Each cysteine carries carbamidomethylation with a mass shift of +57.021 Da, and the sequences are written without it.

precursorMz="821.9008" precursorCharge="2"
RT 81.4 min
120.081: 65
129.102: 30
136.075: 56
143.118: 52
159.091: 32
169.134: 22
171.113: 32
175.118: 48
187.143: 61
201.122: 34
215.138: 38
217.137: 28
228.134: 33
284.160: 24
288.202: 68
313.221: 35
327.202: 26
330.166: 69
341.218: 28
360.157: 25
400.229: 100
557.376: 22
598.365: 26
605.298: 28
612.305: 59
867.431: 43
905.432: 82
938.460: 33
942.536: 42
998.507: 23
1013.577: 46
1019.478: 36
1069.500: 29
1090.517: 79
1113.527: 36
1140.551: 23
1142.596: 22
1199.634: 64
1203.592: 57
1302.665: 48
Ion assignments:
  159.091 W immonium
  175.118 y1
  217.137 a2
  360.157 b3
  400.229 y3
  612.305 y5
  998.507 y8
  1113.527 y9
Interpretation: LMDAVDSWIPDPQR
Posterior probability: 90%
Calculated mass: 1641.7821 Da
Mass error: +3.0 ppm
Explained intensity: 21%
Cleavages seen: 6 of 13
Peptide ends: one end was not made by the enzyme
Residues whose order the peaks leave open: L1-D3, A4-V5, S7-I9, P10-D11, P12-Q13

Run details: The digestion used trypsin. Which instrument? Q Exactive HF.